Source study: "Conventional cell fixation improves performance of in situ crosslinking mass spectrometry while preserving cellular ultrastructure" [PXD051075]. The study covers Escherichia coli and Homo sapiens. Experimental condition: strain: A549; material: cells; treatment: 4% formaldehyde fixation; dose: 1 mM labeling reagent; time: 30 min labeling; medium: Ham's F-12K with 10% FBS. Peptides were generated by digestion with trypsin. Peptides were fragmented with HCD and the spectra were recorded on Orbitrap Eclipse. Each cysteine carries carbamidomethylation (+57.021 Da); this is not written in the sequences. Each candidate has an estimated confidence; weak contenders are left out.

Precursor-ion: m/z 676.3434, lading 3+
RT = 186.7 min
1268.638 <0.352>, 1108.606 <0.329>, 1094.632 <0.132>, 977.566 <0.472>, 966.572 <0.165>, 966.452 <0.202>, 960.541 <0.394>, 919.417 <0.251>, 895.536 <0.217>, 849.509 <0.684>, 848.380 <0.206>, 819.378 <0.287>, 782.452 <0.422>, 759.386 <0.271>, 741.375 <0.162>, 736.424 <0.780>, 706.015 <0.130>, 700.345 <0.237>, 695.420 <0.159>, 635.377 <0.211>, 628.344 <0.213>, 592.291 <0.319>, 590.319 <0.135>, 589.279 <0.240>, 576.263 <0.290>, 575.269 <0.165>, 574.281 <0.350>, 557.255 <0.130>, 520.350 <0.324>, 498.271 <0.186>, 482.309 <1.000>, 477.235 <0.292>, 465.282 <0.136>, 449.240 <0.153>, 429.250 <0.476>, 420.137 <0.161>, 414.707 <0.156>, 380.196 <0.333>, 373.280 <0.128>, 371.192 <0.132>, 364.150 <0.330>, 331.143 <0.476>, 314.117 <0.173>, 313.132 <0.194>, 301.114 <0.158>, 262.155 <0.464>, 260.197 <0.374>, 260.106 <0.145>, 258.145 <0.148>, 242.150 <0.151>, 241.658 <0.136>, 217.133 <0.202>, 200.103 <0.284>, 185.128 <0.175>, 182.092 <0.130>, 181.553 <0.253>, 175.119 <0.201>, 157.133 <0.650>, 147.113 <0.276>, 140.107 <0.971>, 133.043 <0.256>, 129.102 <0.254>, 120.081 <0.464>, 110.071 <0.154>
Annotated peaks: 120.081: immonium F | 129.102: y1-H2O | 133.043: immonium C(cam) | 147.113: y1 | 182.092: b2-H2O | 200.103: b2 | 242.150: int QL | 260.106: int MQ | 260.197: y2 | 313.132: b3-H2O | 314.117: b3-NH3 | 331.143: b3 | 364.150: int TDF | 371.192: b6-H2O²⁺ | 373.280: y3 | 380.196: b6²⁺ | 420.137: int CMQ | 429.250: int PFK[+56.0262] | 477.235: int LTDF | 520.350: y4 | 557.255: b5-H2O | 575.269: b5 | 589.279: int PFK[+56.0262]C | 635.377: y5 | 736.424: y6 | 741.375: b6-H2O | 759.386: b6 | 848.380: int PFK[+56.0262]CMQ | 849.509: y7 | 919.417: b7 | 960.541: y8-NH3 | 977.566: y8 | 1108.606: y9 | 1268.638: y10
Ranking:
* QAMPFK[+56.0262]CMQLTDFILK	very likely, 90%
Chemical formula: C92H147N21O24S3 | Precursor error: -0.3 ppm | Intensity explained: 54% | Bond coverage: 13 of 15 | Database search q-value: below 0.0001 | Protein: Large ribosomal subunit protein eL14 (RPL14, P50914) | Protein positions: 48-63 | Residues the ladder does not order: Q1-A2, P4-F5